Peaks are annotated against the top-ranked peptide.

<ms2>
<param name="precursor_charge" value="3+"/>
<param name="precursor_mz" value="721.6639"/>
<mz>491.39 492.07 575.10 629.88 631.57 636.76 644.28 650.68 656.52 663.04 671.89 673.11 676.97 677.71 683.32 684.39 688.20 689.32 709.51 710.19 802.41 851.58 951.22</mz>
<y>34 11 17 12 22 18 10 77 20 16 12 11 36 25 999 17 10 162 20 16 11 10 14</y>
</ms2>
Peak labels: y8^2 491.39 | precursor-H3PO4^3 689.32
Call: EFGKS[Phospho]SGEIS[Phospho]PEREPLIK (unlikely); EFGKSS[Phospho]GEIS[Phospho]PEREPLIK (unlikely); EFGKS[Phospho]S[Phospho]GEISPEREPLIK (unlikely)
The peaks do not settle the modification site.
Observed mass: 2161.970 Da

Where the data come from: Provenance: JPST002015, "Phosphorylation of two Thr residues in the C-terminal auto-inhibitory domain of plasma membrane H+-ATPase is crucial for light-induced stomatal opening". Biological source: Arabidopsis thaliana. The sample: material: guard cell protoplasts; extract: phosphopeptides (HAMMOC enrichment). The sample was digested using trypsin. Acquired on LTQ Orbitrap. Fragments were measured at unit resolution, so match them within 0.5 m/z.